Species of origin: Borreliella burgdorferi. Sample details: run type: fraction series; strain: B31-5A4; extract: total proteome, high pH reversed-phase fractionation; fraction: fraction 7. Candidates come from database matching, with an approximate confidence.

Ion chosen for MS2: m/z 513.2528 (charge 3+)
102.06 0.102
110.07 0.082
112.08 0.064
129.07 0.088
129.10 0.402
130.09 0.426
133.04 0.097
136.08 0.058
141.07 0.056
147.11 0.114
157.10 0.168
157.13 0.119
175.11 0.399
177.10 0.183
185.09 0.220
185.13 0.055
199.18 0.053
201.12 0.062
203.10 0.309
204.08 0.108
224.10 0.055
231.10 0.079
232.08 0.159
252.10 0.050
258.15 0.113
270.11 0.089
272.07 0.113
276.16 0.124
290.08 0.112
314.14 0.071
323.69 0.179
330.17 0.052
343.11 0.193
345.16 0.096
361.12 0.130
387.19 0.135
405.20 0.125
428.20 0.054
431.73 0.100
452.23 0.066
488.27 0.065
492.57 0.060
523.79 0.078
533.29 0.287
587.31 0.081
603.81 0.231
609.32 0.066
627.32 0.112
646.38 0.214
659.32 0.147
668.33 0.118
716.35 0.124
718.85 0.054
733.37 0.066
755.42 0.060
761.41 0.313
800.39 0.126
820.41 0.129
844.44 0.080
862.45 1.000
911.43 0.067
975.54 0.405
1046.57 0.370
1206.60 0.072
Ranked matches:
- TTEC(+57.02)AITDIKEEK | 99%
Modifications: carbamidomethylation on C4
Chemical formula: C63H108N16O26S
Mass error: +1.6 ppm
Share of listed intensity explained: 79%
Backbone bonds with an ion: 12 of 12
Precursor neutral mass: 1536.737 Da
Residues the ladder does not order: none
Peak identities: 102.06 is immonium E, 129.10 is y1-H2O, 130.09 is y1-NH3, 133.04 is immonium C(cam), 147.11 is y1, 157.13 is internal AI-CO, 175.11 is a2, 185.09 is b2-H2O, 185.13 is internal AI, 203.10 is b2, 204.08 is internal C(+57.02)A-CO, 231.10 is internal TE, 232.08 is internal C(+57.02)A, 258.15 is y2-H2O, 272.07 is internal EC(+57.02)-H2O, 276.16 is y2, 290.08 is internal EC(+57.02), 314.14 is b3-H2O, 323.69 is y5^2+, 330.17 is internal ITD, 343.11 is internal EC(+57.02)A-H2O, 345.16 is internal C(+57.02)AI, 361.12 is internal EC(+57.02)A, 387.19 is y3-H2O, 405.20 is y3, 431.73 is y7^2+, 488.27 is y8^2+, 523.79 is y9^2+, 533.29 is y4, 603.81 is y10^2+, 646.38 is y5, 659.32 is y11-H2O^2+, 668.33 is y11^2+, 718.85 is y12^2+, 761.41 is y6, 844.44 is y7-H2O, 862.45 is y7, 975.54 is y8, 1046.57 is y9, 1206.60 is y10